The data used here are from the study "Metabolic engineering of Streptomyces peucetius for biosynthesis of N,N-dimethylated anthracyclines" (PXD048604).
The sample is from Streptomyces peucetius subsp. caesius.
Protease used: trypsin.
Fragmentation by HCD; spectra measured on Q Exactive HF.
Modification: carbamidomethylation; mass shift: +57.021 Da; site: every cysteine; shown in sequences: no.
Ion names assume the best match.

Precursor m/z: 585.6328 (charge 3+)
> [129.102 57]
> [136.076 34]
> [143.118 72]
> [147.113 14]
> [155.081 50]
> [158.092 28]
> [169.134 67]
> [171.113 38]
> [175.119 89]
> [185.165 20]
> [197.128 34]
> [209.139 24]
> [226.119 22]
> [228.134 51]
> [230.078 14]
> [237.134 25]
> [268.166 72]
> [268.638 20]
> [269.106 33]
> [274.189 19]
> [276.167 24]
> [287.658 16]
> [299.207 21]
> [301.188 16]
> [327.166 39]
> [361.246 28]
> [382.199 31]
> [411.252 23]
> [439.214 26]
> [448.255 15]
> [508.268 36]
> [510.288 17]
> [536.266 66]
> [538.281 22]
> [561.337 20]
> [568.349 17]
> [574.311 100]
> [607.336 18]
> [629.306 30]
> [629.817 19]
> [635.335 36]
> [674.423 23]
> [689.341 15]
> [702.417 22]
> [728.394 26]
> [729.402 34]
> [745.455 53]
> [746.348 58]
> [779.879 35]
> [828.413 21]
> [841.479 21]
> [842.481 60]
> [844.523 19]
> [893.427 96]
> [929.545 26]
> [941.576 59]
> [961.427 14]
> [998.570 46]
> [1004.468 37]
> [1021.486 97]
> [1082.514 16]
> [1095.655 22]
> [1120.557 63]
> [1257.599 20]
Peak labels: 175.119 y1+, 274.189 y2+, 411.252 y3+, 574.311 y4+, 287.658 y4++, 689.341 y5+, 746.348 y6+, 893.427 y7+, 1021.486 y8+, 1120.557 y9+, 1257.599 y10+, 629.306 y10++, 779.879 y13++, 828.413 y14++, 197.128 b2+, 635.335 b6+, 158.092 y1-NH3+, 1004.468 y8-NH3+, 169.134 a2+, 607.336 a6+, 155.081 internal PG, 209.139 internal HV-CO, 237.134 internal HV, 268.166 internal PGL, 269.106 internal MH, 439.214 internal GLMH, 536.266 internal PGLMH, 136.076 Imm-Y
Proposed peptide: VPGLMHVQFGDYHVR (0.99)
Modifications: none | Chemical formula: C80H119N23O20S | Theoretical neutral mass: 1753.8722 Da | Precursor mass error: +2.5 ppm | Matched intensity: 54% | From protein: Inositol-3-phosphate synthase (OGH68_18540, A0ABY6I8E6) | Observed mass: 1753.877 Da | Residues the ladder does not order: G3-M5
Probable co-eluting peptide: AVGVLADLQGPK, 2+, precursor 584.34. Ions: 147.113 y1+, 171.113 b2+, 228.134 b3+, 301.188 y3+, 728.394 y7+, 841.479 y8+